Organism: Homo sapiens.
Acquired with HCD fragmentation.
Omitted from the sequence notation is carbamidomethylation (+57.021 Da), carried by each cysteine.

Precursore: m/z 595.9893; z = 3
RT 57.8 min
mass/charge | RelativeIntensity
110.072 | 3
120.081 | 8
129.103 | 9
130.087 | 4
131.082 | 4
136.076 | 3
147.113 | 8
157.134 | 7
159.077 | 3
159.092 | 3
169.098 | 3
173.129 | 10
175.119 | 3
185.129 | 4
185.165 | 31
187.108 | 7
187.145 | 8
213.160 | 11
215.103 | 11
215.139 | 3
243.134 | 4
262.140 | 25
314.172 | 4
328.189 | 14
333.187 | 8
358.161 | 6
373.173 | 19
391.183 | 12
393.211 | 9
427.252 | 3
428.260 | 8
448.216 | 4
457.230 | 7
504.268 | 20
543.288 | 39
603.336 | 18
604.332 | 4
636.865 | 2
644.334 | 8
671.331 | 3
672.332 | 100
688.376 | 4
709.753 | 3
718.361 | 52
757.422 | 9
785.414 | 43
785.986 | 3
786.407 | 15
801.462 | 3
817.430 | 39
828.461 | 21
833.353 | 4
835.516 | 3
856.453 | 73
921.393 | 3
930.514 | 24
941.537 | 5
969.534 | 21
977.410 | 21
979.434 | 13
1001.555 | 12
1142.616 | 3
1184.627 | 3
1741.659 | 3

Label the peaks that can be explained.
b6 (672.332); b8 (856.453); y6 (718.361); b7 (785.414); b5 (543.288); y7 (817.430); internal-LV-CO (185.165); y2 (262.140); y8 (930.514); b9 (969.534); y4 (504.268); y3-H2O (373.173); y5 (603.336); internal-LVD (328.189); y9 (1001.555); y3 (391.183); internal-VD (215.103); internal-LV (213.160); b7++ (393.211); y1-H2O (129.103); y1 (147.113); internal-VD-CO (187.108); internal-LA-CO (157.134); internal-DVIE (457.230); internal-DEL (358.161); a9 (941.537); internal-EL (243.134); internal-LA (185.129); y1-NH3 (130.087); internal-ELA (314.172); y12-NH3++ (671.331); internal-EL-CO (215.139)

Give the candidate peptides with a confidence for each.
KDLADELALVDVIEDK
Reliability: near certain

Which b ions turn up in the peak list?
b5, b6, b7, b8 and b9.